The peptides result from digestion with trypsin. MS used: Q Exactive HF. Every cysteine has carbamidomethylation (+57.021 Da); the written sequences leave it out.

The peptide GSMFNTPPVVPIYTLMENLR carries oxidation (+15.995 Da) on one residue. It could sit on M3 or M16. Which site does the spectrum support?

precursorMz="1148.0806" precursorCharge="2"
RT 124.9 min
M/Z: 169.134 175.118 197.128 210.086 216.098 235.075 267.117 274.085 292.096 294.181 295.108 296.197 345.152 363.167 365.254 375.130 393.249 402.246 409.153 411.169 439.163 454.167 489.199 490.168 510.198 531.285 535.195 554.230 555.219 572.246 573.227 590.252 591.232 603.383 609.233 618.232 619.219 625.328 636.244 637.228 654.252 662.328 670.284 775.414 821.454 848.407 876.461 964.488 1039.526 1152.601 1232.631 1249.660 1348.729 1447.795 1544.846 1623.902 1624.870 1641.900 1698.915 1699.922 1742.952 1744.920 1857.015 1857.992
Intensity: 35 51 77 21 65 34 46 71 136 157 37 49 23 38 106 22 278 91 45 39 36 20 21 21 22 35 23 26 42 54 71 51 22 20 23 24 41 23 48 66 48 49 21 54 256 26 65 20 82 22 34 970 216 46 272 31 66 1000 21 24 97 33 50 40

Fits M3, not M16: y10 at 1249.660, y13 at 1544.846 and y14 at 1641.900. The site is M3, that is, GSM(+15.99)FNTPPVVPIYTLMENLR.

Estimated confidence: high, 99%
Peak identities: y1 +R (175.118); y3 +NL (402.246); y4 +E (531.285); y5 +M (662.328); y6 +L (775.414); y7 +T (876.461); y8 +Y (1039.526); y9 +I (1152.601); y10 +P (1249.660); y10 2+ (625.328); y11 +V (1348.729); y12 +V (1447.795); y13 +P (1544.846); y14 +P (1641.900); y14 2+ (821.454); y15 +T (1742.952); b3 +GSM(+15.99) (292.096); b4 +F (439.163); b6 +NT (654.252); y10-NH3 (1232.631); y14-H2O (1623.902); y14-NH3 (1624.870); b3-H2O (274.085); b5-H2O (535.195); b6-CH4SO (590.252); b6-H2O (636.244); b6-NH3 (637.228); a4 (411.169); internal PV-CO (169.134); internal PV (197.128); internal NT (216.098); internal SM(+15.99) (235.075); internal M(+15.99)F-CO (267.117); internal PPV (294.181); internal M(+15.99)F (295.108); internal PVV (296.197); internal FNT (363.167); internal MEN (375.130); internal PPVV (393.249); internal M(+15.99)FN (409.153); internal M(+15.99)FNT (510.198); internal PPVVPI (603.383)